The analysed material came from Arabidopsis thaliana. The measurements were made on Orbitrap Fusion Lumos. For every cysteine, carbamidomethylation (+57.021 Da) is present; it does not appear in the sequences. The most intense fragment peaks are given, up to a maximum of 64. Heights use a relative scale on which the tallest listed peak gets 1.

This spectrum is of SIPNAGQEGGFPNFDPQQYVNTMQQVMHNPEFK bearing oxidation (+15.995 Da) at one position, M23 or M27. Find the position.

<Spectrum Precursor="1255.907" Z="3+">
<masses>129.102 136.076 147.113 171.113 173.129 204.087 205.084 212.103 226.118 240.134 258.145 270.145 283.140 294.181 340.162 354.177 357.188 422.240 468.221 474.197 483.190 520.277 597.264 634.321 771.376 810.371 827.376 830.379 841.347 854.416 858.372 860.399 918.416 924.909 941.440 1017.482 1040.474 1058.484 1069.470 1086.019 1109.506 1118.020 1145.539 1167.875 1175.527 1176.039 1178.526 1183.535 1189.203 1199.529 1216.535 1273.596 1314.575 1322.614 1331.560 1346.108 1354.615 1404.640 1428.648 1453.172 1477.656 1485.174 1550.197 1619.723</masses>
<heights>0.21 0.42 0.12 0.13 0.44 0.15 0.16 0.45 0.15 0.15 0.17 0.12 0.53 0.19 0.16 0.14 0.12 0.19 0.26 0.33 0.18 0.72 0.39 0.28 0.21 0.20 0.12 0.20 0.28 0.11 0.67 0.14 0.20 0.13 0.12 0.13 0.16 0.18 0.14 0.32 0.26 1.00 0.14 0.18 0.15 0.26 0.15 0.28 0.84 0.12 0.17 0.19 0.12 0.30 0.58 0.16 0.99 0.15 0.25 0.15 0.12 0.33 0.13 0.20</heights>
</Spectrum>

The modification resides on M27; written in full, SIPNAGQEGGFPNFDPQQYVNTMQQVM(ox)HNPEFK. The fragment evidence, y7 at 918.416, y9 at 1145.539 and y10 at 1273.596, agrees with M27 but not with M23.

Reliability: 99%
Assignments:
147.113 y1
294.181 y2
520.277 y4
634.321 y5
771.376 y6
918.416 y7
1017.482 y8
1145.539 y9
1273.596 y10
1404.640 y11
1619.723 y13
810.371 y13++
941.440 y15++
1118.020 y18++
1175.527 y19++
1354.615 y22++
1485.174 y25++
1189.203 y31+++
1058.484 b11
129.102 y1-H2O
854.416 y7-CH4SO
1086.019 y18-CH4SO++
1109.506 y18-NH3++
1322.614 y22-CH4SO++
1346.108 y22-NH3++
1453.172 y25-CH4SO++
1040.474 b11-H2O
173.129 a2
212.103 int PN
226.118 int PQ
283.140 int PNA
340.162 int PNAG
354.177 int PQQ
468.221 int PNAGQ
474.197 int PNFD
597.264 int PNAGQE
136.076 imm. Y
1176.039 y19++ iso1